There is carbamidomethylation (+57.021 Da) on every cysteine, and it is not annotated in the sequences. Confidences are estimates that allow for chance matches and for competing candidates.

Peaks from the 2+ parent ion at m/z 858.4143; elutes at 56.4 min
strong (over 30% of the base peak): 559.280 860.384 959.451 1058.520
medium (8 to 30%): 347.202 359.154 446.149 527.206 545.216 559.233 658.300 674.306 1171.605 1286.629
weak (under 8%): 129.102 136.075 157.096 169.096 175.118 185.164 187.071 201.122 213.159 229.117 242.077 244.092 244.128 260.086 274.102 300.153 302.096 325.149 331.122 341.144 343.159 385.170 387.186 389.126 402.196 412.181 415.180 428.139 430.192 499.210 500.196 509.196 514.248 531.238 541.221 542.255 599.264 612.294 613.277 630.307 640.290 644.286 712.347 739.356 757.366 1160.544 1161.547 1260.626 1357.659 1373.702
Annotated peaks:
y1 175.12
y3 347.20
y5 559.28
y6 674.31
y7 860.38
y8 959.45
y9 1058.52
y10 1171.61
y11 1286.63
y12 1357.66
b2 157.10
b3 244.13
b4 359.15
b5 430.19
b6 545.22
b7 658.30
b8 757.37
y5-NH3 542.26
b4-H2O 341.14
b5-H2O 412.18
b6-H2O 527.21
b7-H2O 640.29
b8-H2O 739.36
a2 129.10
a5 402.20
a7 630.31
IV-CO internal 185.16
DA internal 187.07
DI-CO internal 201.12
IV internal 213.16
DI internal 229.12
GSD-H2O internal 242.08
GSD internal 260.09
SDA internal 274.10
ADI internal 300.15
DAD internal 302.10
GSDA internal 331.12
PDAT internal 385.17
SDAD internal 389.13
DADI internal 415.18
Proposed peptide: VGSDADIVVWDPDATR (prob. 0.99)
Modified residues: none
Formula: C74H114N20O27
Calculated mass: 1714.8162 Da
Precursor mass error: -1.3 ppm
Cleavages seen: 12 of 15
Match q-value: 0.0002
From protein: dihydropyrimidinase (LOC116307765, A0A6P8JAU8)
Residues: 397-412
Precursor neutral mass: 1714.814 Da
Cleavage: one end was not made by the enzyme

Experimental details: Material from Actinia fragacea was analysed. Experimental condition: extract: SDT buffer protein extract, trypsin digest. Proteins were digested with trypsin. The measurements were made on Q Exactive HF.